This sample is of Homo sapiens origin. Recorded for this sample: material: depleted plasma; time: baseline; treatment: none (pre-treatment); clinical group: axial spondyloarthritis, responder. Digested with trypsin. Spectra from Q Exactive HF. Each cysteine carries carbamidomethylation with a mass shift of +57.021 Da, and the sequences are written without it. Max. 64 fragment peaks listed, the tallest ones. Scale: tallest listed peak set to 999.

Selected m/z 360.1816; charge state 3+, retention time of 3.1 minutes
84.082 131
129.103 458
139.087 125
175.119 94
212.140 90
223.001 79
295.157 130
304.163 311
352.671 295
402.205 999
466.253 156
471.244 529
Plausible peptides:
1. M(ox)KVDREER (very high, 99%)
Formula: C42H75N15O16S
Monoisotopic mass: 1077.5237 Da
Precursor error: -0.7 ppm
Share of listed intensity explained: 65%
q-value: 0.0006
Protein's organism: Homo sapiens
Precursor neutral mass: 1077.523 Da
Stretches of unproven order: R5-E6
Fragment annotation: 84.082 [immonium K-NH3] | 175.119 [y1] | 212.140 [b2-CH4SO] | 295.157 [y4^2+] | 304.163 [y2] | 352.671 [y5^2+] | 402.205 [y6^2+] | 466.253 [y7^2+]